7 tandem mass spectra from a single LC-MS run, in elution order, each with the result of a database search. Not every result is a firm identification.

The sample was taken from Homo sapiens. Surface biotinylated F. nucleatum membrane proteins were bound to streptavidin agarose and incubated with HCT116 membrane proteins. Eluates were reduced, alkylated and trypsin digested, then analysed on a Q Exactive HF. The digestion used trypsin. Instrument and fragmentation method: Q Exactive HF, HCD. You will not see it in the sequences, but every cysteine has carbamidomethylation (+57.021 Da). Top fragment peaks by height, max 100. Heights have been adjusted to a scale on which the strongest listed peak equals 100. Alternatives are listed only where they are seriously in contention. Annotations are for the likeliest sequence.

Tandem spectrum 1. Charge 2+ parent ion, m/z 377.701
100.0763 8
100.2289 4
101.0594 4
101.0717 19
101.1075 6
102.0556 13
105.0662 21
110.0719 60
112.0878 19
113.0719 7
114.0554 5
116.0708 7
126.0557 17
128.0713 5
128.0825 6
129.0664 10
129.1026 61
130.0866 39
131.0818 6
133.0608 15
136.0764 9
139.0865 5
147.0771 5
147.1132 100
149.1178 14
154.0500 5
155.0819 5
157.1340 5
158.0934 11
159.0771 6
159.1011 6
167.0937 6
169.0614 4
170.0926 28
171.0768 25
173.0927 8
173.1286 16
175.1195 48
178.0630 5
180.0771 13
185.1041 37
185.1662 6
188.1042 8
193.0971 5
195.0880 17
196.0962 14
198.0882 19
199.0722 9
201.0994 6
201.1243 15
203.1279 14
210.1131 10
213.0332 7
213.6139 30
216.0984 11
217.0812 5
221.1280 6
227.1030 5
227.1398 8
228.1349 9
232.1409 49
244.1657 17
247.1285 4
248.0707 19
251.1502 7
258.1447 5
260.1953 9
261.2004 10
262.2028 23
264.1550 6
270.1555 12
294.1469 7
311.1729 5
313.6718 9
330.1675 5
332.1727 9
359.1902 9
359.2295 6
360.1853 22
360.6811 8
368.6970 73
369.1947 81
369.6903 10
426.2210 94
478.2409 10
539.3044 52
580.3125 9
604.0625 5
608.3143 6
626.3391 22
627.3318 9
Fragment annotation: 175.1195 y1+ +R, 232.1409 y2+ +G, 369.1947 y3+ +H, 426.2210 y4+ +G, 213.6139 y4++, 539.3044 y5+ +L, 270.1555 y5++, 626.3391 y6+ +S, 313.6718 y6++, 216.0984 b2+ +QS, 158.0934 y1-NH3+, 198.0882 b2-H2O+, 199.0722 b2-NH3+, 311.1729 b3-H2O+, 101.0717 a1+, 188.1042 a2+, 368.6970 precursor-H2O++, 167.0937 int. GH-CO, 173.1286 int. SL-CO, 195.0880 int. GH, 201.1243 int. SL, 258.1447 int. SLG, 110.0719 Imm-H, 112.0878 Imm-R-NH3
Leading candidate: QSLGHGR
How sure: 0.99

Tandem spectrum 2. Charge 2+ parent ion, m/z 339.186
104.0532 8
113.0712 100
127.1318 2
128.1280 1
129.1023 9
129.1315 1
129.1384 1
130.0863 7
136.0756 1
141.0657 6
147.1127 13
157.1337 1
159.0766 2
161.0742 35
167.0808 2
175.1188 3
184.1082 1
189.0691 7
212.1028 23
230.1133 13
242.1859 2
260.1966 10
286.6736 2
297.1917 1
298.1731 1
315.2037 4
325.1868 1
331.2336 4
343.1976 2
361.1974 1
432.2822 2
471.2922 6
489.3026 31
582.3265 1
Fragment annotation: 147.1127 y1+ +K, 260.1966 y2+ +L, 331.2336 y3+ +A, 432.2822 y4+ +T, 489.3026 y5+ +G, 189.0691 b2+ +GM, 129.1023 y1-H2O+, 130.0863 y1-NH3+, 242.1859 y2-H2O+, 471.2922 y5-H2O+, 161.0742 a2+, 141.0657 int. GT-H2O, 159.0766 int. GT, 212.1028 int. GTA-H2O, 230.1133 int. GTA, 343.1976 int. GTAL, 104.0532 Imm-M
Leading candidate: GMGTALK
How sure: 0.99

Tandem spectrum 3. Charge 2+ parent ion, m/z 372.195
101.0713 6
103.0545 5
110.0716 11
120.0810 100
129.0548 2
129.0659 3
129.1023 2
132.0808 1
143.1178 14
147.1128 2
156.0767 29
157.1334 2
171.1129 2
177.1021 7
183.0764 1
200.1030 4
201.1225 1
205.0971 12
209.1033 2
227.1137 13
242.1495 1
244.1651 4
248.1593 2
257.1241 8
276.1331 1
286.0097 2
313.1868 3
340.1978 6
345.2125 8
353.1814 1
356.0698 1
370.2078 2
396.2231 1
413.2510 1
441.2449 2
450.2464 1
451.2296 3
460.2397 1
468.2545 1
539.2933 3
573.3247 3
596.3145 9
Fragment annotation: -
Leading candidate: unassigned

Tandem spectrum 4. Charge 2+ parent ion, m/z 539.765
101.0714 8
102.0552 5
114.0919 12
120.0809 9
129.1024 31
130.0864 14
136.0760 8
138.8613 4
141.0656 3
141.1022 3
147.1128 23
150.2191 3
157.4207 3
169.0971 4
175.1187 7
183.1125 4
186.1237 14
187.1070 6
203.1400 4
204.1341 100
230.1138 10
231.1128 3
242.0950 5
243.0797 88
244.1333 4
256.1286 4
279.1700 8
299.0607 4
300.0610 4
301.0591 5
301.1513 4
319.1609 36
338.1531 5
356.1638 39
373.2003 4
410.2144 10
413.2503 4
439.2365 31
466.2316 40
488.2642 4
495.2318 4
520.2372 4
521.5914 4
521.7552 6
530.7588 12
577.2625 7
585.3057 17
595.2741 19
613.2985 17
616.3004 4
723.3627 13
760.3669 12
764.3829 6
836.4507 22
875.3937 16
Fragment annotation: 147.1128 y1+ +K, 204.1341 y2+ +G, 319.1609 y3+ +D, 413.2503 b3+ +LWL, 760.3669 b6+ +EAM[+15.9949], 875.3937 b7+ +D, 129.1024 y1-H2O+, 130.0864 y1-NH3+, 186.1237 y2-H2O+, 187.1070 y2-NH3+, 301.1513 y3-H2O+, 530.7588 precursor-H2O++, 102.0552 Imm-E
Leading candidate: LWLEAM[+15.9949]DGK
How sure: 0.25
Could also be: something unlisted, probability 0.75

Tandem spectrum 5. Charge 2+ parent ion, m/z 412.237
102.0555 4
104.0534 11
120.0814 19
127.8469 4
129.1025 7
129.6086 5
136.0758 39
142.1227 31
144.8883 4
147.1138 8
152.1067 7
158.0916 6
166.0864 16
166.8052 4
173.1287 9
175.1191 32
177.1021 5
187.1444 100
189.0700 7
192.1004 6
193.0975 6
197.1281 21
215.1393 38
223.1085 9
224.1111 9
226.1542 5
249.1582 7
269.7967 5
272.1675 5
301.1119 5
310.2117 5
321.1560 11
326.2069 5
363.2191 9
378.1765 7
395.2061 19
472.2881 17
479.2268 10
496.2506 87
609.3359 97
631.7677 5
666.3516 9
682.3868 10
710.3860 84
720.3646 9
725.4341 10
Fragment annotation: 175.1191 y1+ +R, 395.2061 y3+ +GY, 496.2506 y4+ +T, 609.3359 y5+ +I, 710.3860 y6+ +T, 215.1393 b2+ +IT, 158.0916 y1-NH3+, 321.1560 y2-NH3+, 378.1765 y3-NH3+, 479.2268 y4-NH3+, 197.1281 b2-H2O+, 310.2117 b3-H2O+, 187.1444 a2+, 136.0758 Imm-Y
Leading candidate: ITITGYR
How sure: 0.90

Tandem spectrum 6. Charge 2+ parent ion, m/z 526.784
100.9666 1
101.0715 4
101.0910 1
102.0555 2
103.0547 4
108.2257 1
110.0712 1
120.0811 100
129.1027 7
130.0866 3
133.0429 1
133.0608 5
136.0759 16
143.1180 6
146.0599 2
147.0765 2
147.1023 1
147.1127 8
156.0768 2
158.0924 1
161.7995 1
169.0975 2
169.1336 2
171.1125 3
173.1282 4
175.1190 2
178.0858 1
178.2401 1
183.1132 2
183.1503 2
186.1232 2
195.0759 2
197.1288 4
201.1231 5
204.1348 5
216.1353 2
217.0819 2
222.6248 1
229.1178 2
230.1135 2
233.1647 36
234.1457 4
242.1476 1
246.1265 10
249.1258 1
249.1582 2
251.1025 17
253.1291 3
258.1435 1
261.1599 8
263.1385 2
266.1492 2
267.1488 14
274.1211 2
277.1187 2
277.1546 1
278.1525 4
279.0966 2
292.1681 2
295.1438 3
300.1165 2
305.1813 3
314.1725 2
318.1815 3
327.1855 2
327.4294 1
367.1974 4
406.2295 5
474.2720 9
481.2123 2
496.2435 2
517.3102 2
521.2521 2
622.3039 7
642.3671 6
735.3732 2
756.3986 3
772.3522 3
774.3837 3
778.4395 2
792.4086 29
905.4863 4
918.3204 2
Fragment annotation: 147.1127 y1+ +K, 234.1457 y2+ +S, 305.1813 y3+ +A, 406.2295 y4+ +T, 521.2521 y5+ +D, 622.3039 y6+ +T, 792.4086 y8+ +GL, 905.4863 y9+ +L, 261.1599 b2+ +FL, 318.1815 b3+ +G, 129.1027 y1-H2O+, 130.0866 y1-NH3+, 216.1353 y2-H2O+, 233.1647 a2+, 143.1180 int. LG-CO, 171.1125 int. LG, 217.0819 int. TD, 120.0811 Imm-F
Leading candidate: FLGLTDTASK
How sure: 0.99

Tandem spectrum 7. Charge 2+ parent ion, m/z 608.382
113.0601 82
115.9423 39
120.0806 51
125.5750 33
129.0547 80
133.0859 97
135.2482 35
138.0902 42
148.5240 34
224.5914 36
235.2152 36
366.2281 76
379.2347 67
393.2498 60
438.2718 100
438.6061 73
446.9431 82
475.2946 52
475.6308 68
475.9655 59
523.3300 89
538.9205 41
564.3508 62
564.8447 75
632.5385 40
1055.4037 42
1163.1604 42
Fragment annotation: -
Leading candidate: not identified